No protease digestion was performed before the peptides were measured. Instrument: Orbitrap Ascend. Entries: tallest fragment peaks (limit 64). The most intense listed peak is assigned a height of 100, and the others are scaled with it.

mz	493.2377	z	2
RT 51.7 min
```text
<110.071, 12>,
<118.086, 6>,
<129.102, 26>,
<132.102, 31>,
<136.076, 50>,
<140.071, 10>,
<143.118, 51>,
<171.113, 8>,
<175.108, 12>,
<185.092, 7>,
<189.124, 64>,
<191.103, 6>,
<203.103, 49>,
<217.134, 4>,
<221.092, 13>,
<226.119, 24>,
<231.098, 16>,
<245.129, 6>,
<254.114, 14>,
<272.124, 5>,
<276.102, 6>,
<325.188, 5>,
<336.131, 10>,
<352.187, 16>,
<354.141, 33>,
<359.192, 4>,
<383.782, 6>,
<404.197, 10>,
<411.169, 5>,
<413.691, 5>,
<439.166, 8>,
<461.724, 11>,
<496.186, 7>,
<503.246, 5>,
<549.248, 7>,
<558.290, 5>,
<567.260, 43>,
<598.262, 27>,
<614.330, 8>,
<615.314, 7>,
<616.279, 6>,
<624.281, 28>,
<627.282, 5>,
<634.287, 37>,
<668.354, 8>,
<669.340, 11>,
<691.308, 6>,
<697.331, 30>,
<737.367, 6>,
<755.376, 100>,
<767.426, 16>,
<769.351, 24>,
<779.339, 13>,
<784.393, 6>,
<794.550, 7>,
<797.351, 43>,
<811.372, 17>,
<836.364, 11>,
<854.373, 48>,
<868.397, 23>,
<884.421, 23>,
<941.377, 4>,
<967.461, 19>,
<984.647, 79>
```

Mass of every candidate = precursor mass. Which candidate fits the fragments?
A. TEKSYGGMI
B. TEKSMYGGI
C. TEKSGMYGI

C, which is TEKSGMYGI.

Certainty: 0.99
Marked peaks: y1 at 132.102; Y immonium at 136.076; y2-18 at 171.113; y2 at 189.124; a2 at 203.103; YG internal at 221.092; b2 at 231.098; SGM internal at 276.102; y3 at 352.187; b3 at 359.192; KSGM internal at 404.197; SGMY internal at 439.166; b5 at 503.246; b6-18 at 616.279; y6 at 627.282; b6 at 634.287; y7-18 at 737.367; y7 at 755.376; a7 at 769.351; b7-18 at 779.339; b7 at 797.351; b8-18 at 836.364; b8 at 854.373; y8 at 884.421